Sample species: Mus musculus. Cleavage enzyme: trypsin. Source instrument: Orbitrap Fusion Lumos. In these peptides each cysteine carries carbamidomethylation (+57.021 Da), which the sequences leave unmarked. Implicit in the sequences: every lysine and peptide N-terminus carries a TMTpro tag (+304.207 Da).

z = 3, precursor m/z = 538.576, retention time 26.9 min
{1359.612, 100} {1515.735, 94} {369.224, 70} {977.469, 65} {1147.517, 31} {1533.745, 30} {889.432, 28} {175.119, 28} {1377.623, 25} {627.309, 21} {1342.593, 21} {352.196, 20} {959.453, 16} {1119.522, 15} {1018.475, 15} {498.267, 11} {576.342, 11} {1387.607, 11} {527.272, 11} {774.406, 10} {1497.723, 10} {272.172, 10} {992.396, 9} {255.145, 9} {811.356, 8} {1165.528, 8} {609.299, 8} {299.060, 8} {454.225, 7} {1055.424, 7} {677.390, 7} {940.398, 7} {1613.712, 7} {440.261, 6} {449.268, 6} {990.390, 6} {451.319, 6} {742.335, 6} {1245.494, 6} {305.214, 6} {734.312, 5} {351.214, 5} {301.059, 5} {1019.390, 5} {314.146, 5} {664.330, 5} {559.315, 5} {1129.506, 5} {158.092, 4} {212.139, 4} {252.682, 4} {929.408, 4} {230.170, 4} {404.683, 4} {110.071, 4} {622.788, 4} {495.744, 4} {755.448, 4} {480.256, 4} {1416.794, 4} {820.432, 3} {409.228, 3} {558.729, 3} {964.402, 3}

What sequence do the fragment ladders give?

The neutral mass calculated from the precursor m/z 538.576 and charge 3+ is 1612.706 Da.

Series: y; read from: C-terminus; start: water plus a proton (19.018):
y1 175.119: +156.101 = R
y2 272.172: +97.053 = P
y3 369.224: +97.052 = P
y4 498.267: +129.043 = E
y5 627.309: +129.042 = E
y6 742.335: +115.026 = D
Spacing between the final y ion and MH+: 871.38 = a stretch that the mass alone does not identify

b fragments, read from the N-terminus, starting with one proton (1.007):
b2 576.342: +575.335 = perhaps D + R, after taking off the terminal +304.21 (order unknown)
b ion 1245.494: +669.152 = a stretch that the mass alone does not identify
Subtracting water and the last b ion from MH+: 350.21 = a stretch that the mass alone does not identify

Between the cleavages of b 576.342 and y 742.335, by the precursor mass: 296.04 = a stretch that the mass alone does not identify

These steps get as far as [575.335][296.04]DEEPPR, leaving the gaps open.

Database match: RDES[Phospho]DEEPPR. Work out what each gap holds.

The gap of 575.335 is [TMTpro]-RD, calculated 575.335.
The gap of 296.04 is ES[Phospho], calculated 296.041.
Total: 1612.705 Da calculated, 1612.706 Da from the precursor.

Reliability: 99%
Annotation: 158.09 = y_1-NH3 | 175.12 = y_1 | 255.15 = y_2-NH3 | 272.17 = y_2 | 305.21 = intact tag | 351.21 = y_3-H2O | 352.20 = y_3-NH3 | 369.22 = y_3 | 480.26 = y_4-H2O | 498.27 = y_4 | 558.73 = b_6++ | 559.32 = b_2-NH3 | 576.34 = b_2 | 609.30 = y_5-H2O | 622.79 = b_8-H3PO4++ | 627.31 = y_5 | 677.39 = a_3 | 742.34 = y_6 | 774.41 = b_4-H3PO4 | 811.36 = y_7-H3PO4 | 889.43 = b_5-H3PO4 | 940.40 = y_8-H3PO4 | 1018.48 = b_6-H3PO4 | 1055.42 = y_9-H3PO4 | 1147.52 = b_7-H3PO4 | 1245.49 = b_7 | 1613.71 = p